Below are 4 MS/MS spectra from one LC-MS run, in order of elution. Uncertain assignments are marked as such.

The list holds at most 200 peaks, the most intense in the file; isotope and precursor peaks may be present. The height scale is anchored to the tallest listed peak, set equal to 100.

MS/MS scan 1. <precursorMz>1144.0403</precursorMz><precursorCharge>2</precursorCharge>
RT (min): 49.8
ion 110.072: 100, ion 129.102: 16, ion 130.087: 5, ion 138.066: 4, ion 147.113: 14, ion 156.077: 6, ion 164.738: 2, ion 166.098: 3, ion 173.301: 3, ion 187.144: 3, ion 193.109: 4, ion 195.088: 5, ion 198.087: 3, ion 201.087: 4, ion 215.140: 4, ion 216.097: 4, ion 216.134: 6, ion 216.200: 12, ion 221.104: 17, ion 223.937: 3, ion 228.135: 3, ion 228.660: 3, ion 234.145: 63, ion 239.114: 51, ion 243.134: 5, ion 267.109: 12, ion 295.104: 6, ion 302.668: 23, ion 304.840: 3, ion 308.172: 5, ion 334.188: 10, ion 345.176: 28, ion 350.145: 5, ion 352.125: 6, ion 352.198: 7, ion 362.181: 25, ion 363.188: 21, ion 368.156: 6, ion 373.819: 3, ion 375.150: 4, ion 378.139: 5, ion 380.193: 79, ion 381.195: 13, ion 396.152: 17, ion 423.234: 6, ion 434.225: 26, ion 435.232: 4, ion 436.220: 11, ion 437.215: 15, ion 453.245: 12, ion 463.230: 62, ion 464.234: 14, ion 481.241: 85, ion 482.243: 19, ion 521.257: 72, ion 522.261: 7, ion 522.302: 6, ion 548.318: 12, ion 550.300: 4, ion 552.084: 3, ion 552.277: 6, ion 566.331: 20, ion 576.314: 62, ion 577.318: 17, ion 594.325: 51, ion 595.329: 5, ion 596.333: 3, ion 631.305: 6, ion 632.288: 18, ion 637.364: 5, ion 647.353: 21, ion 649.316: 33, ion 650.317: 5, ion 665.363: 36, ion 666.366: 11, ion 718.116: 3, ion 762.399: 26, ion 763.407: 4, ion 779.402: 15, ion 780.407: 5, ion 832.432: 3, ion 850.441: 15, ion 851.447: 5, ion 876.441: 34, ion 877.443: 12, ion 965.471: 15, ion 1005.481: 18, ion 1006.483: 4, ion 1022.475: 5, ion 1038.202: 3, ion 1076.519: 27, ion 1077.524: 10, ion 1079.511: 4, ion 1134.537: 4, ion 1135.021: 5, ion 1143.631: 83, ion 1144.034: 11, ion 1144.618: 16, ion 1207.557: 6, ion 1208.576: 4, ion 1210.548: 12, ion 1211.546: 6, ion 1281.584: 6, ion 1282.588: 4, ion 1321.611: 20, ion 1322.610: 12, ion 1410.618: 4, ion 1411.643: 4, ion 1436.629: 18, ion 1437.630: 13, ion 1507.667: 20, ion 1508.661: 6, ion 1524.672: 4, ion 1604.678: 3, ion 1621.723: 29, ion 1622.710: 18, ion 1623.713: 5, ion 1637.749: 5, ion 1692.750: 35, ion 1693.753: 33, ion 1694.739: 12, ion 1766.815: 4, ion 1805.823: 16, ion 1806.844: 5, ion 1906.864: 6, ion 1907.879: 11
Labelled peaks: [(110.07, "immonium H"), (481.24, "b4"), (380.19, "b3"), (576.31, "b5-H2O"), (463.23, "b4-H2O"), (594.33, "b5"), (665.36, "b6"), (362.18, "b3-H2O"), (647.35, "b6-H2O"), (566.33, "a5"), (482.24, "b4 iso1"), (577.32, "b5-H2O iso1"), (850.44, "b8"), (779.40, "b7"), (965.47, "b9"), (464.23, "b4-H2O iso1"), (381.20, "b3 iso1"), (453.25, "a4"), (666.37, "b6 iso1"), (352.20, "a3"), (368.16, "internal EHT"), (423.23, "internal HTIA"), (350.15, "internal EHT-H2O"), (637.36, "a6"), (595.33, "b5 iso1"), (780.41, "b7 iso1"), (243.13, "b2"), (851.45, "b8 iso1"), (215.14, "a2"), (1079.51, "b10"), (375.15, "internal ASES"), (832.43, "b8-H2O"), (596.33, "b5 iso2")]
Peptide: LEHTIANADNTAEN[+0.9840]LQASESR via the M+2 peak, very weak, 30% / LEHTIANADNTAENLQ[+0.9840]ASESR via the M+2 peak, very weak, 20% / LEHTIANADNTAENLQASESR via the M+3 peak, very weak, 5% / anything else, weak, 45%
A deamidated peptide is hard to tell from a heavier isotope of the unmodified one.

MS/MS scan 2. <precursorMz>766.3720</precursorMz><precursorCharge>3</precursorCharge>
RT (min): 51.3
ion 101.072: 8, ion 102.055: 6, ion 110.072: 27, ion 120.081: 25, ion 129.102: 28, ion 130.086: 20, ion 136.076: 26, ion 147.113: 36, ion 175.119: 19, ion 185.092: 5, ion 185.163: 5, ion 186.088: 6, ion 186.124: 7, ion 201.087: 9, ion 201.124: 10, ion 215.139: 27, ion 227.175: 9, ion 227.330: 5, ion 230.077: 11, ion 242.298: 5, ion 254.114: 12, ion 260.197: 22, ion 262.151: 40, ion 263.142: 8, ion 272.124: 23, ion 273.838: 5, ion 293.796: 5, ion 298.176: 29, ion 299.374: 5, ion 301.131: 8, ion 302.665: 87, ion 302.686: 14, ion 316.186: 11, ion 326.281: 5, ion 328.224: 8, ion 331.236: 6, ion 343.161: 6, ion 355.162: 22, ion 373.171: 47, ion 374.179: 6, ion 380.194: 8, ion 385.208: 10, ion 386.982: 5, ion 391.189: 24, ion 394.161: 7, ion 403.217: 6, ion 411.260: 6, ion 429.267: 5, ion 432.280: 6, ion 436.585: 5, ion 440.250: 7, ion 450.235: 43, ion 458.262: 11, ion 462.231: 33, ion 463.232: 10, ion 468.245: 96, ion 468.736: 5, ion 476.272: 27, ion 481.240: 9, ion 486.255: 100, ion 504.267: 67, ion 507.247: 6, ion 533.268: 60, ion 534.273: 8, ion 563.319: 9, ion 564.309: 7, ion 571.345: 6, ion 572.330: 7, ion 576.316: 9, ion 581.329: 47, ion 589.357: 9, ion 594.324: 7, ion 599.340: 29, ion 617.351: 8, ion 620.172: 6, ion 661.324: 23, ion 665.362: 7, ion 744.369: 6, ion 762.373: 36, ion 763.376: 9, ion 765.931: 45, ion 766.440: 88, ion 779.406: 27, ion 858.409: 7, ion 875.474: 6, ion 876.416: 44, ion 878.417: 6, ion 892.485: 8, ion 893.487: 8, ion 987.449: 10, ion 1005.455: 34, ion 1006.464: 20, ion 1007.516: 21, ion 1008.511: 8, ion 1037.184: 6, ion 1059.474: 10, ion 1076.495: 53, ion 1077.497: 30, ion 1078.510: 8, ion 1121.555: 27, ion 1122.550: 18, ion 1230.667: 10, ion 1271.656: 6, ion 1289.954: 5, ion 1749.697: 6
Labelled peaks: [(504.27, "b9^2"), (533.27, "y5"), (262.15, "y2"), (762.37, "b7-NH3"), (462.23, "y4"), (215.14, "a2"), (110.07, "immonium H"), (779.41, "b7"), (1121.56, "b10"), (272.12, "internal AAE"), (661.32, "y6"), (1007.52, "b9"), (175.12, "y1"), (1122.55, "b10 iso1"), (254.11, "internal AAE-H2O"), (463.23, "y4 iso1"), (763.38, "b7-NH3 iso1"), (481.24, "b4"), (576.32, "b5-H2O"), (892.49, "b8"), (101.07, "immonium Q"), (893.49, "b8 iso1"), (380.19, "b3"), (1008.51, "b9 iso1"), (534.27, "y5 iso1"), (594.32, "b5"), (665.36, "b6"), (102.06, "immonium E"), (343.16, "internal NLD")]
Peptide: LEHTIANLDNASEN[+0.9840]LQAAESR, moderate, 75% / LEHTIANLDNASENLQAAESR via the M+1 peak, very weak, 10% / LEHTIANLDN[+0.9840]ASENLQAAESR, very weak, 5%
A deamidated peptide is hard to tell from a heavier isotope of the unmodified one.

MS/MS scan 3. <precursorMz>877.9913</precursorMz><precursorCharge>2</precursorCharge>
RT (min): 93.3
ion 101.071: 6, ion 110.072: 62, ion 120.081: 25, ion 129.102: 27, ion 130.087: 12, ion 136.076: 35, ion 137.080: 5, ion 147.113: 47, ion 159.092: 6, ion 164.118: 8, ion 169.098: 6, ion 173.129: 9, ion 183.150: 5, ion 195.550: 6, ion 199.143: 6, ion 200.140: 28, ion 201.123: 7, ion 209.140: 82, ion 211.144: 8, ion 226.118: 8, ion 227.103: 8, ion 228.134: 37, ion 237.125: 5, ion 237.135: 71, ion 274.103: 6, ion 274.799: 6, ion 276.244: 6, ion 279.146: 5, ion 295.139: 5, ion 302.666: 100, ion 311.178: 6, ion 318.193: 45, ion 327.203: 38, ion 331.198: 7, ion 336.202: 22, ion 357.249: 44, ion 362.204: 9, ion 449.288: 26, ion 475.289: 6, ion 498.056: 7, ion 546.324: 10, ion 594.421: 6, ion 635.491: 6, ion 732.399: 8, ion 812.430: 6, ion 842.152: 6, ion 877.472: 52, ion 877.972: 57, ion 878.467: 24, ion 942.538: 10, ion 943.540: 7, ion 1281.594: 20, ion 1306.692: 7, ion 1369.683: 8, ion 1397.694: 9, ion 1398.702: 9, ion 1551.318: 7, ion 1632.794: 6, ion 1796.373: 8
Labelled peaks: [(209.14, "a2"), (237.14, "b2"), (110.07, "immonium H"), (147.11, "y1"), (318.19, "b3-H2O"), (136.08, "immonium Y"), (129.10, "y1-H2O"), (449.29, "b4"), (336.20, "b3"), (130.09, "y1-NH3"), (546.32, "y6"), (942.54, "y9"), (362.20, "y4"), (211.14, "internal PL"), (732.40, "y7"), (227.10, "internal EP"), (943.54, "y9 iso1"), (159.09, "immonium W"), (475.29, "y5"), (199.14, "internal VV"), (812.43, "b7"), (183.15, "internal PL-CO"), (137.08, "immonium Y iso1")]
Peptide: HVVIAYEPLWAIGTGK via the M+1 peak, very strong, 99%
Modifications: none
Monoisotopic mass: 1752.9563 Da

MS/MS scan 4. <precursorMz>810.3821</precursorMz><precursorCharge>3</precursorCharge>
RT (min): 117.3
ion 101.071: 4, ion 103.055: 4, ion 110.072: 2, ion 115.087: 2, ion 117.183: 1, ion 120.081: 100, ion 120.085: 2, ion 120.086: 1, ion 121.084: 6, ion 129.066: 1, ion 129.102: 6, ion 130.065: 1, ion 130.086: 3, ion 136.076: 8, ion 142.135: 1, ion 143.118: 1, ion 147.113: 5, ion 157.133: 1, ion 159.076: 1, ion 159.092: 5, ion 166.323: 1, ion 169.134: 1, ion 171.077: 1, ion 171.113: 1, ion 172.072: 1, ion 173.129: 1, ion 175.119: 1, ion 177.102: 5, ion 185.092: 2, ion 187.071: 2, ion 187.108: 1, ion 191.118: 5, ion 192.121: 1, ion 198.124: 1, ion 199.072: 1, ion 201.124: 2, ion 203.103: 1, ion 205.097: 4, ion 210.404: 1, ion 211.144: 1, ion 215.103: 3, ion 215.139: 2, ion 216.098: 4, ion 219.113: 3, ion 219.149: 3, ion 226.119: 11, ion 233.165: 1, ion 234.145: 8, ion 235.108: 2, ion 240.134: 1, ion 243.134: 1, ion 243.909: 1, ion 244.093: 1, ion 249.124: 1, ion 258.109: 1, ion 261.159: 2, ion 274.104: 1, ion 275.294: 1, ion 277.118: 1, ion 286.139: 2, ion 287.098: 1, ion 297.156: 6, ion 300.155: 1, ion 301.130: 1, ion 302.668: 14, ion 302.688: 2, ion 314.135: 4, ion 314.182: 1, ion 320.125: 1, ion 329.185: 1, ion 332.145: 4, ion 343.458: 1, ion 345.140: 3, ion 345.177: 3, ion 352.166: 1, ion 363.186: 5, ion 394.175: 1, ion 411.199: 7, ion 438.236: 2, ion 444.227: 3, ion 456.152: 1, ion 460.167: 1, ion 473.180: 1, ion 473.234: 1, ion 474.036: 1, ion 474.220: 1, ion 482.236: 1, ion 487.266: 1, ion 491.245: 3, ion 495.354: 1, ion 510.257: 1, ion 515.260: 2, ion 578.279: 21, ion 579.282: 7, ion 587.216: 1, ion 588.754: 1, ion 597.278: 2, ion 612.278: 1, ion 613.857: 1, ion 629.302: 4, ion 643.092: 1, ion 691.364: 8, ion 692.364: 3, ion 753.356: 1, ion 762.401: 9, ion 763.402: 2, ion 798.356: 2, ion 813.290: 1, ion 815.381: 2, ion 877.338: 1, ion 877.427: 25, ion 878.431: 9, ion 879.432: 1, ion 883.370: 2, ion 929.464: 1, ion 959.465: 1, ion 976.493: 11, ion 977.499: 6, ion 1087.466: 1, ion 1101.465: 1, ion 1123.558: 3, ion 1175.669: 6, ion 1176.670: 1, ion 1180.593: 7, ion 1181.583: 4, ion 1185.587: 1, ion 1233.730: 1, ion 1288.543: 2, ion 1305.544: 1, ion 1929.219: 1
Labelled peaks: [(120.08, "immonium F"), (877.43, "y8"), (578.28, "y5"), (976.49, "y9"), (226.12, "internal PQ"), (762.40, "y7"), (878.43, "y8 iso1"), (691.36, "y6"), (234.15, "y2"), (579.28, "y5 iso1"), (411.20, "internal PQAN"), (1180.59, "y11"), (977.50, "y9 iso1"), (297.16, "internal APQ"), (121.08, "immonium F iso1"), (129.10, "y1-H2O"), (191.12, "a2"), (159.09, "immonium W"), (147.11, "y1"), (177.10, "internal FG-CO"), (363.19, "y3"), (205.10, "internal FG"), (216.10, "internal SQ"), (101.07, "immonium Q"), (629.30, "b6"), (215.10, "internal VD"), (345.18, "y3-H2O"), (130.09, "y1-NH3"), (1123.56, "y10"), (491.25, "y4"), (345.14, "internal SQE"), (219.11, "b2"), (692.36, "y6 iso1"), (444.23, "b4"), (201.12, "internal IS"), (286.14, "internal VDA"), (798.36, "b7-NH3"), (763.40, "y7 iso1"), (1288.54, "b12-NH3"), (515.26, "b5"), (815.38, "b7"), (597.28, "internal PQANW"), (187.07, "internal DA"), (473.18, "internal WGND"), (172.07, "internal GN"), (187.11, "internal VD-CO"), (1101.47, "b10"), (287.10, "internal GND"), (301.13, "internal NW"), (612.28, "b6-NH3"), (198.12, "internal PQ-CO"), (959.47, "y9-NH3"), (352.17, "internal FGF"), (474.22, "y4-NH3"), (1305.54, "b12"), (173.13, "internal IS-CO"), (487.27, "a5"), (159.08, "internal DA-CO"), (300.16, "internal DAI"), (320.13, "internal DFG"), (329.19, "internal ISQ"), (879.43, "y8 iso2"), (258.11, "internal QE"), (192.12, "a2 iso1"), (473.23, "y4-H2O")]
Peptide: FAPQANWGNDFGFVDAISQESK via the M+1 peak, very strong, 98%
Modifications: none
Monoisotopic mass: 2427.1131 Da

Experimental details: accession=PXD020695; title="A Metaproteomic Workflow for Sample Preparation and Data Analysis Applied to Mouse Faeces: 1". Recorded for this sample: organism: mouse gut metagenome; material: faeces. The sample was digested using trypsin. How were the spectra acquired? On Q Exactive HF, using HCD.